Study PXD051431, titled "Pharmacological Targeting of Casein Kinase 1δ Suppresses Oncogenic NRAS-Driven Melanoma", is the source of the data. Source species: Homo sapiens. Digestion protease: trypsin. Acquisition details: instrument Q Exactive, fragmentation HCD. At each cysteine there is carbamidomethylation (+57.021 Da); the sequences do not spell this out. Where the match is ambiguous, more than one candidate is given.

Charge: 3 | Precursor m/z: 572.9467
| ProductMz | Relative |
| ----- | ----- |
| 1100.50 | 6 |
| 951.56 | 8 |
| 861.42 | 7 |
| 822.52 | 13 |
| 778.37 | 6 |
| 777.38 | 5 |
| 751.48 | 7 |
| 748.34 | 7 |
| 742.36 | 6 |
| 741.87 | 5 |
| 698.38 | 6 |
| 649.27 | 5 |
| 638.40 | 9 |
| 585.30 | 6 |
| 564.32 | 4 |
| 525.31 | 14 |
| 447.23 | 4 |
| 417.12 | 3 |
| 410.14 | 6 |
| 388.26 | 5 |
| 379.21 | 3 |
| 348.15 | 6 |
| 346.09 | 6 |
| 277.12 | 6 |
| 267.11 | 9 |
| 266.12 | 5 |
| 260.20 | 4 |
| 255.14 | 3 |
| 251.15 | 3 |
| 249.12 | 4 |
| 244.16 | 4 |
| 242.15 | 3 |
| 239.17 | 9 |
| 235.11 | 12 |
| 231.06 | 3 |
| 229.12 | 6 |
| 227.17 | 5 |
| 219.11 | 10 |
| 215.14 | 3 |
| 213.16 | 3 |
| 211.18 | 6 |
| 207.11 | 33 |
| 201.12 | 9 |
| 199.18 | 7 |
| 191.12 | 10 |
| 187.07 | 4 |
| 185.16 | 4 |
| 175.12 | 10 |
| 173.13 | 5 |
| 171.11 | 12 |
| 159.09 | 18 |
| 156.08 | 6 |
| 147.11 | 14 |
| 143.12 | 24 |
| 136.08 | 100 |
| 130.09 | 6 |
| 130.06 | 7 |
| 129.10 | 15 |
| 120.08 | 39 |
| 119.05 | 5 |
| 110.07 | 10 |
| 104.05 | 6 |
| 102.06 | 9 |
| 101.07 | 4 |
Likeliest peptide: YADDDWEALIHQLK
Certainty: 99%
Modified residues: none; Formula: C78H113N19O25; Intensity explained: 56%; Bond coverage: 10 of 13; Species: Homo sapiens; Measured neutral mass: 1715.818 Da; Termini: one end was not made by the enzyme; Order not fixed by the main ion series: D3-W6
Annotated peaks: imm. Y at 136.08; a2 at 207.11; imm. W at 159.09; y1-H2O at 129.10; y4 at 525.31; y1 at 147.11; y7 at 822.52; b2 at 235.11; imm. H at 110.07; y5 at 638.40; imm. E at 102.06; y8 at 951.56; internal LI-CO at 199.18; y6 at 751.48; y1-NH3 at 130.09; y12²⁺ iso1 at 742.36; internal DDD at 346.09; y13²⁺ at 777.38; internal LI at 227.17; y12²⁺ at 741.87; y3 at 388.26; internal HQ at 266.12; y2 at 260.20; internal AD at 187.07; imm. Q at 101.07; internal IH at 251.15; internal DD at 231.06; internal IHQ at 379.21; internal ADDD at 417.12; internal QL at 242.15